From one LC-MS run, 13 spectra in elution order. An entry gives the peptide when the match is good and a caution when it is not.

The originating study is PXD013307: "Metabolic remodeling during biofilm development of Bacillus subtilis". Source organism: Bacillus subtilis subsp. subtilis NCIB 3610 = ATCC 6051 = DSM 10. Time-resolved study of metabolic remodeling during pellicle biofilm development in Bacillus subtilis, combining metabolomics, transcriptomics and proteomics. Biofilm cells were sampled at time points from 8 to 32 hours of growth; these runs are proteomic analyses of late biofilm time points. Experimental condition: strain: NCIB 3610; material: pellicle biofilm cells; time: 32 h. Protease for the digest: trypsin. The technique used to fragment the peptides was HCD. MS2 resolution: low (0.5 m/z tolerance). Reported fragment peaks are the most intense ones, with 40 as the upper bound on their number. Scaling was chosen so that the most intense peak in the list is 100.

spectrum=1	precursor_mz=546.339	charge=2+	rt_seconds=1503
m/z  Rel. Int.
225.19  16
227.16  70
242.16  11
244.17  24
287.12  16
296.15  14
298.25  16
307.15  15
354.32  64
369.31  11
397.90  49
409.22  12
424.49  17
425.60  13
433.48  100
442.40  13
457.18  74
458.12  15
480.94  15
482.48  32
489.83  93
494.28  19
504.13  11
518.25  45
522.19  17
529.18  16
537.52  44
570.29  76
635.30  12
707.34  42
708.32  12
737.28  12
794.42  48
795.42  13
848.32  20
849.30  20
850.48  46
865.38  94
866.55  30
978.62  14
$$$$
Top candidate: LLASHLGRPK
P(correct): 99%
Modified residues: none
Molecular formula: C49H86N16O12
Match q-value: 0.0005
Organism: Bacillus subtilis
Termini: one end was not made by the enzyme
Assignments:
433.48 → y_8 2+
865.38 → y_8
489.83 → y_9 2+
570.29 → y_5
457.18 → y_4
227.16 → b_2
354.32 → y_6 2+
397.90 → y_7 2+
794.42 → y_7
537.52 → precursor-H2O 2+
707.34 → y_6
866.55 → y_8 iso1
244.17 → y_2
848.32 → b_8 or y_8-NH3
522.19 → b_5
298.25 → b_3
458.12 → y_4 iso1
978.62 → y_9
795.42 → y_7 iso1
635.30 → b_6
708.32 → y_6 iso1
504.13 → b_5-H2O

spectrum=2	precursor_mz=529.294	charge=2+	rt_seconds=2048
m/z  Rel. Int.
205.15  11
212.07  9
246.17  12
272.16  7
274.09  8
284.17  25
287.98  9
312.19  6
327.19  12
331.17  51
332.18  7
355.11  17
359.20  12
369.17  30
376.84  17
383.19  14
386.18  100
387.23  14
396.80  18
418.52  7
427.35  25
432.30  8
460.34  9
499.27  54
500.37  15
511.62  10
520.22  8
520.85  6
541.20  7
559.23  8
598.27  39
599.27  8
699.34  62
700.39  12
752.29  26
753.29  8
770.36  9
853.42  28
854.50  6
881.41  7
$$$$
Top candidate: GFT(-h2o)ATVIPNR
P(correct): 85%
Could also be: another sequence or form, 15%
Modified residues: dehydration on T3
Molecular formula: C48H76N14O13
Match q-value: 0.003
Organism: Bacillus subtilis
Assignments:
386.18 → y_3
699.34 → y_6
499.27 → y_4
331.17 → a_4
598.27 → y_5
369.17 → y_3-NH3
853.42 → y_8
427.35 → y_8 2+
500.37 → y_4 iso1
387.23 → y_3 iso1
359.20 → b_4
700.39 → y_6 iso1
205.15 → b_2
287.98 → b_3
460.34 → b_5
770.36 → y_7
520.22 → precursor-H2O 2+
559.23 → b_6
599.27 → y_5 iso1
432.30 → a_5
541.20 → b_6-H2O
272.16 → y_2-NH3
854.50 → y_8 iso1

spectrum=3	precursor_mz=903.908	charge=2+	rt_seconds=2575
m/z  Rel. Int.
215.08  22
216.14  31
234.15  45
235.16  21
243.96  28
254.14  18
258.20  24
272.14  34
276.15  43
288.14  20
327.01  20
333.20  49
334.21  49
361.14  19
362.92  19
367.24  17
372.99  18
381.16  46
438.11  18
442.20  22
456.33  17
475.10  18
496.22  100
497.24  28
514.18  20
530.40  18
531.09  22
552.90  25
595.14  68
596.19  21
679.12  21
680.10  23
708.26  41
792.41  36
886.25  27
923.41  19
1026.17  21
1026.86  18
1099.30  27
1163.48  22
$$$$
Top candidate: TGEGD(-h2o)GDDEQIIVDFSK
P(correct): 35%
Could also be: TGEGDGD(-h2o)DEQIIVDFSK, 20%; TGEGDGDD(-h2o)EQIIVDFSK, 10%; T(-h2o)GEGDGDDEQIIVDFSK, 10%; another sequence or form, 25%
Assignments (first sequence):
496.22 → y_4
595.14 → y_5
381.16 → y_3
234.15 → y_2
708.26 → y_6
497.24 → y_4 iso1
1099.30 → b_11
442.20 → b_5
327.01 → b_4-H2O
288.14 → b_3

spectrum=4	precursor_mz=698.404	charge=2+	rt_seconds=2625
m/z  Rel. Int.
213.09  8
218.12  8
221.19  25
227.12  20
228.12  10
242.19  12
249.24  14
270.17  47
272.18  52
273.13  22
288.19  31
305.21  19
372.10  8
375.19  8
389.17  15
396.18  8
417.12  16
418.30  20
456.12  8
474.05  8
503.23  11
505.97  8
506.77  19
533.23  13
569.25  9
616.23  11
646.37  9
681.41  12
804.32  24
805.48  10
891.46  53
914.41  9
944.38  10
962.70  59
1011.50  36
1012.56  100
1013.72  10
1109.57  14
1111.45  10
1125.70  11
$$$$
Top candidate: TAVLPANLIQAQ(deam)R
P(correct): 55%
Could also be: TAVLPANLIQ(deam)AQR, 5%; another sequence or form, 40%
Assignments (first sequence):
272.18 → b_3
1011.50 → y_9
503.23 → y_4
616.23 → y_5
914.41 → y_8
375.19 → y_3

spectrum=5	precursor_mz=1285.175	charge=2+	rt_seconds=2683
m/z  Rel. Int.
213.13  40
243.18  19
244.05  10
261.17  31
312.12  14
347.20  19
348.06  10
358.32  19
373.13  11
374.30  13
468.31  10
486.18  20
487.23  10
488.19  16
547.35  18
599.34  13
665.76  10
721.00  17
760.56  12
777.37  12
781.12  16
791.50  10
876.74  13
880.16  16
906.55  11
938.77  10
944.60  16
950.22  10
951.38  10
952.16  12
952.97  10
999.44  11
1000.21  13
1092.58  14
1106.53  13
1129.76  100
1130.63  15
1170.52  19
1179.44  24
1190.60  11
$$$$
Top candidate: VIVPDSAHGTN(deam)PASATVAGFETVTVK
P(correct): 70%
Could also be: VIVPDSAHGTNPASATVAGFETVTVK selected as M+1, 20%
Organism: Bacillus subtilis
Assignments (first sequence):
1129.76 → y_23 2+
213.13 → b_2
347.20 → y_3
547.35 → y_5
944.60 → y_19 2+
1092.58 → b_11
312.12 → b_3
760.56 → b_16 2+
791.50 → a_8

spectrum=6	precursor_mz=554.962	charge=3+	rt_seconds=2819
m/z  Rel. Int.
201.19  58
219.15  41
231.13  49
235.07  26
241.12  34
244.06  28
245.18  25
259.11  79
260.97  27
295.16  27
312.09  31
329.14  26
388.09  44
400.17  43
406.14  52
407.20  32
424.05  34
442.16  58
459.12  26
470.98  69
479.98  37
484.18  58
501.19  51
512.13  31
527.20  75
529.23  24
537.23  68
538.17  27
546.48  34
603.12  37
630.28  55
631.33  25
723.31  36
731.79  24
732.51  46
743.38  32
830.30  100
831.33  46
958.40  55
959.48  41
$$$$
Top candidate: SIEEFVQSLETPRK
P(correct): 99%
Modified residues: none
Molecular formula: C73H119N19O25
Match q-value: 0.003
Organism: Bacillus subtilis
Termini: one end was not made by the enzyme
Assignments:
830.30 → y_7
630.28 → y_5
958.40 → y_8
501.19 → y_4
831.33 → y_7 iso1
400.17 → y_3
959.48 → y_8 iso1
603.12 → y_10 2+
479.98 → y_8 2+
743.38 → y_6
312.09 → b_3-H2O
459.12 → b_4
631.33 → y_5 iso1
731.79 → y_12 2+
529.23 → y_9 2+

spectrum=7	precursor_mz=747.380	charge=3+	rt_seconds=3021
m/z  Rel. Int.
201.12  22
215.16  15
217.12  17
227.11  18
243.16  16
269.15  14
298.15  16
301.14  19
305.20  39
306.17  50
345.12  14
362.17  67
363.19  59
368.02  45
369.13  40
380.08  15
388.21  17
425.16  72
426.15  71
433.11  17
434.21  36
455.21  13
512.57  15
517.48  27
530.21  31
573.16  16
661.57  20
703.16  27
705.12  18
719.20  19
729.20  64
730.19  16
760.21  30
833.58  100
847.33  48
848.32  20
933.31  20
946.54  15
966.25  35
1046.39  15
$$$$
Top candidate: ELAESGIHFIGT(-h2o)GVSGGEEGALK
P(correct): 25%
Could also be: ELAES(-h2o)GIHFIGTGVSGGEEGALK, 10%; another sequence or form, 65%
Assignments (first sequence):
425.16 → b_4-H2O
847.33 → y_9
530.21 → b_5
760.21 → y_8
703.16 → y_7
848.32 → y_9 iso1
388.21 → y_4
243.16 → b_2
215.16 → a_2
946.54 → y_10 or b_20-H2O 2+

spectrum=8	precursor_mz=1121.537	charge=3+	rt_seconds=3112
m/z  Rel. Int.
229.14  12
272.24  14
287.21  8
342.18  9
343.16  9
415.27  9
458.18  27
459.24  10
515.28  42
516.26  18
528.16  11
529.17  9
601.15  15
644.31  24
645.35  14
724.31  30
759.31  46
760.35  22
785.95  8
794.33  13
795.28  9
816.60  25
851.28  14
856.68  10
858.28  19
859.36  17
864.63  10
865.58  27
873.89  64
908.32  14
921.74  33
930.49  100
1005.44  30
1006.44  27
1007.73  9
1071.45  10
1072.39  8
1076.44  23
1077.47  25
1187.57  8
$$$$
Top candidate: SAIANAEHN(deam)YEMDANNLVISQAFVDEGPTLK
P(correct): 25%
Could also be: SAIANAEHNYEMDAN(deam)NLVISQAFVDEGPTLK, 20%; SAIAN(deam)AEHNYEMDANNLVISQAFVDEGPTLK, 20%; SAIANAEHNYEMDANN(deam)LVISQAFVDEGPTLK, 20%; another sequence or form, 15%
Assignments (first sequence):
930.49 → b_17 2+
873.89 → b_16 2+
759.31 → y_7
515.28 → y_5
921.74 → b_17-H2O 2+ or b_17-NH3 2+
724.31 → b_13 2+
1005.44 → y_9
458.18 → y_4
644.31 → y_6
1076.44 → y_10
760.35 → y_7 iso1
858.28 → y_8
516.26 → y_5 iso1
601.15 → b_11 2+
794.33 → b_8
528.16 → b_6
1071.45 → b_20-NH3 2+ or b_20-H2O 2+
459.24 → y_4 iso1
1007.73 → y_27 3+ or y_19-NH3 2+
1187.57 → y_11-NH3

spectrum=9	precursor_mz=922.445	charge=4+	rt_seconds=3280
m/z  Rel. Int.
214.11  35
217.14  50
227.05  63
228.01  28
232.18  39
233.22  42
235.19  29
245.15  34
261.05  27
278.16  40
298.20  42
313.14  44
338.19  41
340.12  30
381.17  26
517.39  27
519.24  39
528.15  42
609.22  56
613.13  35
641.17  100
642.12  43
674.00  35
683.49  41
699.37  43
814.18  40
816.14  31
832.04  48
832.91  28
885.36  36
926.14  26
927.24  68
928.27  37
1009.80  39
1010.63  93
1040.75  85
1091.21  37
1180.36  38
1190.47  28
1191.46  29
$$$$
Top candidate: ARNGEIPFFTGIDSPYEEPEAPELVLDSGQHDR selected as M+1
P(correct): 90%
Modified residues: none
Molecular formula: C162H241N43O56
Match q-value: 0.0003
Organism: Bacillus subtilis
Assignments:
641.17 → b_6 or y_17 3+
927.24 → y_8
832.04 → y_15 2+
699.37 → y_6
528.15 → b_5
814.18 → y_7
278.16 → y_4 2+
928.27 → y_8 iso1
1091.21 → y_19 2+
885.36 → b_8
214.11 → y_3 2+
1190.47 → b_11
381.17 → b_4-H2O

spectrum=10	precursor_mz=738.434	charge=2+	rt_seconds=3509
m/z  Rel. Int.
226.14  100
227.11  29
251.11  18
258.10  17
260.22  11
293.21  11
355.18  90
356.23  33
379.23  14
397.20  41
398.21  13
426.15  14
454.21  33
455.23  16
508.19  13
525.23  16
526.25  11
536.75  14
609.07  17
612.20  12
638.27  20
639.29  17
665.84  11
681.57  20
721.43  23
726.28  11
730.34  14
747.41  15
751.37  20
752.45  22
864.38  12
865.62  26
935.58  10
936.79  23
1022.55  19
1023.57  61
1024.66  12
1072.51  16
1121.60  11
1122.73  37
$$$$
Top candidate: PQEVSAIILQHLK
P(correct): 99%
Modified residues: none
Molecular formula: C67H114N18O19
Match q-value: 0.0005
Organism: Bacillus subtilis
Termini: one end was not made by the enzyme
Assignments:
226.14 → b_2
355.18 → b_3
397.20 → y_3
454.21 → b_4
638.27 → y_5
751.37 → y_6
1022.55 → y_9
525.23 → y_4
379.23 → y_3-H2O
426.15 → a_4
398.21 → y_3 iso1
508.19 → y_4-NH3
864.38 → y_7
612.20 → b_6
260.22 → y_2
1121.60 → y_10
935.58 → y_8

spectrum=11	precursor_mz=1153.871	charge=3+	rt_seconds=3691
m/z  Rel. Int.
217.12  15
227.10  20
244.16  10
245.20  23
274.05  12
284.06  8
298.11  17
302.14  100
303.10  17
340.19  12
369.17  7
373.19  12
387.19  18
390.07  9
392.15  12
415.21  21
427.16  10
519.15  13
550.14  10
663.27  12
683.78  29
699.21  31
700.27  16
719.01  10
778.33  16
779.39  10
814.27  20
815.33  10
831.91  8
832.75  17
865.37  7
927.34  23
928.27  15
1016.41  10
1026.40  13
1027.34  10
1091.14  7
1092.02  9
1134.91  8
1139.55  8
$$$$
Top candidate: N(deam)GEIPFFTGIDSPYEEPEAPELVLDSGQHDR
P(correct): 85%
Could also be: another sequence or form, 15%
Modified residues: deamidation on N1
Molecular formula: C153H223N37O55
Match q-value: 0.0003
Organism: Bacillus subtilis
Assignments:
302.14 → b_3
699.21 → y_6
927.34 → y_8
415.21 → b_4
814.27 → y_7
832.75 → y_22 3+
700.27 → y_6 iso1
778.33 → a_7
928.27 → y_8 iso1
1026.40 → y_9
274.05 → a_3
427.16 → y_3
1027.34 → y_9 iso1
719.01 → y_13 2+
815.33 → y_7 iso1
1134.91 → y_20 2+
284.06 → b_3-H2O
831.91 → y_15 2+
1139.55 → y_10
1091.14 → y_19 2+

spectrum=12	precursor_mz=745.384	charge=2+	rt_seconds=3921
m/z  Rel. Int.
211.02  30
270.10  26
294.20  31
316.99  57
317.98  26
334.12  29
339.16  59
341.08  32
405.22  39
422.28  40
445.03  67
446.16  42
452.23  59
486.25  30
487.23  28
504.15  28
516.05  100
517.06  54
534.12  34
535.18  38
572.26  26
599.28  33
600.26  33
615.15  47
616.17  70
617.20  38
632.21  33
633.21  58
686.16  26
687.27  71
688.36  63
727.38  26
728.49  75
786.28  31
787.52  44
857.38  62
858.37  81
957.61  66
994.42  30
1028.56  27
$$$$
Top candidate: GM(ox)EQAVAVAIEN(deam)LK
P(correct): 80%
Could also be: another sequence or form, 20%
Assignments:
516.05 → b_5-NH3
858.37 → y_8
445.03 → b_4-NH3
957.61 → y_9
615.15 → b_6-NH3
787.52 → y_7
632.21 → b_6
334.12 → b_3
504.15 → y_4
1028.56 → y_10
686.16 → b_7-NH3

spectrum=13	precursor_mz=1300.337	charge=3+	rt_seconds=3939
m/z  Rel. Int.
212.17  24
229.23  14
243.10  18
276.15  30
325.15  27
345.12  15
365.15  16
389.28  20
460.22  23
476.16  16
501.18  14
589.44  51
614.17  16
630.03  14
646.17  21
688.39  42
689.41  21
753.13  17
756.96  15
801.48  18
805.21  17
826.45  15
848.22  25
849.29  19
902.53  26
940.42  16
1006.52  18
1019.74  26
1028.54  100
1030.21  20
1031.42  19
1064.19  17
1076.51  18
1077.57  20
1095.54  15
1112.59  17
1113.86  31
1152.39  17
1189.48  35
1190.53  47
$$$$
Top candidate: SVLSAK(but)GLNTAVGDEGGFAPNLGSNEEALQTIVEAIEK
P(correct): 35%
Could also be: another sequence or form, 65%
Assignments:
589.44 → y_5
688.39 → y_6
1113.86 → b_23 2+
276.15 → y_2
1019.74 → b_21-H2O 2+ or y_19-NH3 2+
902.53 → y_8
460.22 → y_4
689.41 → y_6 iso1
389.28 → y_3
801.48 → y_7
1112.59 → b_11
940.42 → b_9
756.96 → b_15 2+
1095.54 → b_11-NH3
826.45 → b_8